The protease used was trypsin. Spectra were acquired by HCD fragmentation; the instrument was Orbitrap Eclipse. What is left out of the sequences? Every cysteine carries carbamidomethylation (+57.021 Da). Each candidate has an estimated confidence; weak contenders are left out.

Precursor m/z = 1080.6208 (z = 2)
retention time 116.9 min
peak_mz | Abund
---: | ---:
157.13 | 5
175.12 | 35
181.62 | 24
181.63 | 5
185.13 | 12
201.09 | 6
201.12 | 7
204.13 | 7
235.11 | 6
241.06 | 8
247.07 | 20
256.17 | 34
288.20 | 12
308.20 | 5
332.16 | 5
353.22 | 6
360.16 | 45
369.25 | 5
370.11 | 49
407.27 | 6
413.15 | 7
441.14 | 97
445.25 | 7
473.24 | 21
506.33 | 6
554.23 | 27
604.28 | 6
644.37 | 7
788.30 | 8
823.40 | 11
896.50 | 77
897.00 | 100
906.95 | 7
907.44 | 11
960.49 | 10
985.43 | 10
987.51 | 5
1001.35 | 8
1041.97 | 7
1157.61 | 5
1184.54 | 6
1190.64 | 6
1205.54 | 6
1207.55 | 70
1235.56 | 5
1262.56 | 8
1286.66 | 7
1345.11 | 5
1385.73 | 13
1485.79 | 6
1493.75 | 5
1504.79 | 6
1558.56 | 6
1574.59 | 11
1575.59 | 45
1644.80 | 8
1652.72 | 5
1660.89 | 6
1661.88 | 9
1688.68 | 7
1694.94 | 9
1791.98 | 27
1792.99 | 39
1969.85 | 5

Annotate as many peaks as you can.
175.12 y(1)
288.20 y(2)
644.37 y(5)
987.51 y(8)
1157.61 y(10)
1286.66 y(11)
1385.73 y(12)
1694.94 y(15)
1791.98 y(16)
896.50 y(16)++
185.13 b(2)
256.17 b(3)
369.25 b(4)
157.13 a(2)
308.20 internal LPP
407.27 internal PPLV
506.33 internal PPLVV
897.00 y(16)++ isotope
1792.99 y(16) isotope

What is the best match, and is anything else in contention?
ALALPPLVVEGIEVDQLDLR
P(correct): 99%

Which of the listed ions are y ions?
y1, y2, y5, y8, y10, y11, y12, y15 and y16.

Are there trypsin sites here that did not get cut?
Zero.